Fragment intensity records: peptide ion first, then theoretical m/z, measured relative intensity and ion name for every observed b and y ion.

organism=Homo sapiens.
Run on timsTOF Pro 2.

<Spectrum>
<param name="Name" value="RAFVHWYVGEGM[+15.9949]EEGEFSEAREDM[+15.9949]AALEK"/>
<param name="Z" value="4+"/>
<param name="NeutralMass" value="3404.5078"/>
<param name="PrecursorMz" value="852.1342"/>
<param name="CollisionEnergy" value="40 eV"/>
<mass_to_charge>276.155 530.280 480.746 474.282 399.214 821.375 651.823 623.312 978.928 725.340 854.383 1164.505 960.484 1116.574 1223.523 849.886 914.407 558.791 1059.552 1080.957 1305.055 1173.989 611.341 882.894 797.421 683.319</mass_to_charge>
<intensity>100 77 73 67 62 61 60 59 56 56 54 48 47 47 46 43 43 43 43 41 39 35 34 27 23 23</intensity>
<assignment>"y2" "b8²⁺" "b7²⁺" "b4" "b6²⁺" "y14²⁺" "b11²⁺" "b10²⁺" "y17²⁺" "b12²⁺" "b14²⁺" "b20²⁺" "b7" "b9" "y22²⁺" "y15²⁺" "y16²⁺" "b9²⁺" "b8" "y19²⁺" "y23²⁺" "y21²⁺" "b5" "b15²⁺" "b6" "y12²⁺"</assignment>
</Spectrum>

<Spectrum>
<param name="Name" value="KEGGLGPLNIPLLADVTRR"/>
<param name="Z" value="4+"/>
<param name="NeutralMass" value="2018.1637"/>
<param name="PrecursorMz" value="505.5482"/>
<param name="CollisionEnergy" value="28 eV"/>
<mass_to_charge>472.288 542.293 520.814 577.356 634.378 717.400 1040.621 315.166 1189.694 943.568 752.430 866.473 646.363 690.920 531.336 830.484 485.272</mass_to_charge>
<intensity>100 90 79 71 66 58 55 53 52 49 43 42 42 38 27 23 22</intensity>
<assignment>"y8²⁺" "b6" "y9²⁺" "y10²⁺" "y11²⁺" "y6" "y9" "b3" "b12" "y8" "b8" "b9" "y5" "y12²⁺" "y4" "y7" "b5"</assignment>
</Spectrum>

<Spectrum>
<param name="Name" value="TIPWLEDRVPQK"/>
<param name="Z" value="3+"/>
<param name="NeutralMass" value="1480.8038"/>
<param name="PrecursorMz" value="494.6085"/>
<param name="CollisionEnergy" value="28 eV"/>
<mass_to_charge>634.343 585.817 492.777 984.547 1170.627 627.394 871.463</mass_to_charge>
<intensity>100 99 82 56 47 43 38</intensity>
<assignment>"y10²⁺" "y9²⁺" "y8²⁺" "y8" "y9" "y5" "y7"</assignment>
</Spectrum>

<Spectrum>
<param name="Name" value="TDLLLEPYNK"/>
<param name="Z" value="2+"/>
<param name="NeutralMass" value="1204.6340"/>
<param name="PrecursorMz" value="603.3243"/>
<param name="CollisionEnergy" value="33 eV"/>
<mass_to_charge>763.398 521.272 650.314 261.156 443.250 330.166 876.483 424.219 989.567 1104.594 1059.536 556.334 217.082</mass_to_charge>
<intensity>100 91 90 71 58 54 48 32 27 26 22 22 21</intensity>
<assignment>"y6" "y4" "y5" "y2" "b4" "b3" "y7" "y3" "y8" "y9" "b9" "b5" "b2"</assignment>
</Spectrum>

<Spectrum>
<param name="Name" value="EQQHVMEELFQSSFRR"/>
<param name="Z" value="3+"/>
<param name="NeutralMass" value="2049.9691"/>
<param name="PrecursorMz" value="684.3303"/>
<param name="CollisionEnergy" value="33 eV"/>
<mass_to_charge>764.882 938.936 715.348 523.226 961.471 258.108 622.294 897.441 1011.420 833.412</mass_to_charge>
<intensity>100 76 75 67 64 57 53 47 33 20</intensity>
<assignment>"y12²⁺" "b15²⁺" "y11²⁺" "b4" "y15²⁺" "b2" "b5" "y14²⁺" "b8" "y13²⁺"</assignment>
</Spectrum>